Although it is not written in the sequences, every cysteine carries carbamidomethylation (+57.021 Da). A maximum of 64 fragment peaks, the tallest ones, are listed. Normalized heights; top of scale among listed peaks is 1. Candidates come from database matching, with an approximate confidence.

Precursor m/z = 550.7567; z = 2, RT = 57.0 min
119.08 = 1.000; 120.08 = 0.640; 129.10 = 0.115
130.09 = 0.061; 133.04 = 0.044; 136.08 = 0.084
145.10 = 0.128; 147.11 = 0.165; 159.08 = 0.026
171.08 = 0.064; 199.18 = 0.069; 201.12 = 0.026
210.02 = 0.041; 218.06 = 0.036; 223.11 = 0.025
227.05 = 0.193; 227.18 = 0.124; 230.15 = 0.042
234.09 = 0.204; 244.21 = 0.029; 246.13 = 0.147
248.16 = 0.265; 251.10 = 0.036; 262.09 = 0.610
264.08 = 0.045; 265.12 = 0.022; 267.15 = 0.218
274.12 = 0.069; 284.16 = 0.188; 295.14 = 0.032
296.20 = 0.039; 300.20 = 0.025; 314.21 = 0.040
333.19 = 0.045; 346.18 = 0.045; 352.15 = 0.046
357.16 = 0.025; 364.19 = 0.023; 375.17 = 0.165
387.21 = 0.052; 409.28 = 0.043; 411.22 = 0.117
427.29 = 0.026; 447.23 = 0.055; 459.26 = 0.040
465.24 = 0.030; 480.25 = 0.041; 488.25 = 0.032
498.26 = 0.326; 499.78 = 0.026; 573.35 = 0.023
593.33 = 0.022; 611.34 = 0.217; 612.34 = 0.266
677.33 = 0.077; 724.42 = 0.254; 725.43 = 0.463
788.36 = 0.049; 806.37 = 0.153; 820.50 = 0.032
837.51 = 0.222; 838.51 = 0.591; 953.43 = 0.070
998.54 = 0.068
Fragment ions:
y1 +K 147.11
y2 +W 333.19
y3 +N 447.23
y5 +TE 677.33
y6 +E 806.37
y7 +F 953.43
b2 +FF 295.14
y1-H2O 129.10
y1-NH3 130.09
y6-H2O 788.36
a2 267.15
immonium F 120.08
Match: FFETENWK
Match confidence: almost certain, 99%
Other possibilities: -
Modified residues: none; Precursor error: +1.3 ppm; Cleavages seen: 6 of 7; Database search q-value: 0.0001

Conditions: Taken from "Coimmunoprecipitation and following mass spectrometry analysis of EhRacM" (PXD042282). Species sampled: Entamoeba histolytica HM-1:IMSS. Recorded for this sample: strain: HM-1:IMSS; material: trophozoites; genotype: HA-EhRacM overexpression; treatment: DSP crosslinking; medium: BIS medium; extract: anti-HA co-immunoprecipitation eluate. The peptides come from proteins digested with trypsin. Mass spectrometer used: Orbitrap Fusion Lumos.